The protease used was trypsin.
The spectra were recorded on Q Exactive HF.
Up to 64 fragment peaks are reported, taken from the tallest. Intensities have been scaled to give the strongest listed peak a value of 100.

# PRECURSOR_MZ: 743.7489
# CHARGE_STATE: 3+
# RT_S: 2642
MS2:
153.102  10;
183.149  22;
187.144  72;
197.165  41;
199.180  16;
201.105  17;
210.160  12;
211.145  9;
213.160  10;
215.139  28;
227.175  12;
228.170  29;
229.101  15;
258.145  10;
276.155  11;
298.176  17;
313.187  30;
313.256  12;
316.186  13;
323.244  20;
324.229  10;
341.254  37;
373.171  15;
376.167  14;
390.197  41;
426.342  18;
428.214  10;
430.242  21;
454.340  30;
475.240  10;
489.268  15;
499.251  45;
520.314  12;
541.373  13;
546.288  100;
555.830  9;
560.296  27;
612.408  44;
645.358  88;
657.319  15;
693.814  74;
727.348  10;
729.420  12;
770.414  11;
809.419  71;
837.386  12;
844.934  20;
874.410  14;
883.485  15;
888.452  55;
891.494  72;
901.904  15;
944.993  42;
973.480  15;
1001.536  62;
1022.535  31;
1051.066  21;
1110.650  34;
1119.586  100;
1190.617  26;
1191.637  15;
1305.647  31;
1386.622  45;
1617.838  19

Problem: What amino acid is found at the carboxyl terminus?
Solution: The residue is lysine (K).

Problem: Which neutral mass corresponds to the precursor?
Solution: 2228.225 Da [(m/z − 1.00728) × 3].

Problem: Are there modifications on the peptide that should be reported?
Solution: No, there is none to report.

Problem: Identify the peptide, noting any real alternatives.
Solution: KVIISAPSKDAPMFVVGVNEK
Estimated probability: 99%
Other candidates: n/a

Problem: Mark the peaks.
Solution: int(II-CO) (199.18), int(PM-CO) (201.11), b2-H2O (210.16), b2-NH3 (211.15), int(VI) (213.16), int(II) (227.18), b2 (228.17), int(PM) (229.10), y2-H2O (258.15), y2 (276.16), int(PSK) (313.19), a3 (313.26), b3-H2O (323.24), b3-NH3 (324.23), b3 (341.25), y3-NH3 (373.17), int(PMF) (376.17), y3 (390.20), a4 (426.34), int(PSKD) (428.21), b4 (454.34), int(PMFV) (475.24), y4 (489.27), int(PSKDA) (499.25), b10++ (520.31), b5 (541.37), y5 (546.29), b11++ (555.83), y10++ (560.30), b6 (612.41), y6 (645.36), y15++ (809.42), y16++ (844.93), y17++ (888.45), y8 (891.49), y18++ (944.99), y19++ (1001.54), y9 (1022.54), y20++ (1051.07), b11 (1110.65), y10 (1119.59), y11 (1190.62), y12 (1305.65), y15 (1617.84)

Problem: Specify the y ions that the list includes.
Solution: y2, y3, y4, y5, y6, y8, y9, y10, y11, y12, y15, y16, y17, y18, y19 and y20.

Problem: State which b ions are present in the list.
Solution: b2, b3, b4, b5, b6, b10 and b11.